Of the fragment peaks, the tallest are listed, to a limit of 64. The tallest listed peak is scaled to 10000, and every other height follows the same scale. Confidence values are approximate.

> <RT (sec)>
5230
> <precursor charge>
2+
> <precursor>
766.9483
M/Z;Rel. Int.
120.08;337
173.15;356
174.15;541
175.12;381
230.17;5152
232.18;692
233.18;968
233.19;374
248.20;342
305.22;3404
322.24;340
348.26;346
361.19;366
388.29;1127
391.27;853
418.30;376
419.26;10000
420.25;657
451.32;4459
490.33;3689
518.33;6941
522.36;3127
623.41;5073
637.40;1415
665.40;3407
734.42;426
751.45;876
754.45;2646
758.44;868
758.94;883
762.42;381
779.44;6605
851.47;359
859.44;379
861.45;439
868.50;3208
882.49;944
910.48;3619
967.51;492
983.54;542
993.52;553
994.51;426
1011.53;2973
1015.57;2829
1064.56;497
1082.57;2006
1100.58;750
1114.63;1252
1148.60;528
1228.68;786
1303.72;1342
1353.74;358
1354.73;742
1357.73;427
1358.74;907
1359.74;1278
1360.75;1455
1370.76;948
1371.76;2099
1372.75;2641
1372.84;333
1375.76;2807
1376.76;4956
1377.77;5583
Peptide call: [TMTpro]-NVFNMTAK[TMTpro]
Chance of being right: 0.99
PTMs: a TMTpro tag on the N-terminus and a TMTpro tag on K8 | Formula: C56[13C]14H115N13[15N]4O18S | Monoisotopic mass: 1531.8678 Da | Intensity explained: 64% | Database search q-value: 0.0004 | Protein match: Small ribosomal subunit protein uS5m (Mrps5, Q99N87) | Organism: Mus musculus | Observed mass: 1531.882 Da | Order not fixed by the main ion series: none
Peak labels: 451.32 [y_1 +K[TMTpro]], 522.36 [y_2 +A], 623.41 [y_3 +T], 754.45 [y_4 +M], 868.50 [y_5 +N], 1015.57 [y_6 +F], 1114.63 [y_7 +V], 419.26 [b_1 +[TMTpro]-N], 518.33 [b_2 +V], 665.40 [b_3 +F], 779.44 [b_4 +N], 910.48 [b_5 +M], 1011.53 [b_6 +T], 1082.57 [b_7 +A], 851.47 [y_5-NH3], 762.42 [b_4-NH3], 993.52 [b_6-H2O], 994.51 [b_6-NH3], 1064.56 [b_7-H2O], 391.27 [a_1], 490.33 [a_2], 637.40 [a_3], 751.45 [a_4], 882.49 [a_5], 983.54 [a_6], 758.44 [p-NH3 2+], 361.19 [internal VFN], 120.08 [imm(F)], 305.22 [intact tag], 758.94 [p-NH3 2+ isotope]

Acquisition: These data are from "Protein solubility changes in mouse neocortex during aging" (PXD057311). Sample organism: Mus musculus. Conditions of this sample: run type: fraction series; material: neocortex; fraction: basic pH fraction 30. The digestion used trypsin. The spectra come from Orbitrap Exploris 480, and fragmentation was by HCD.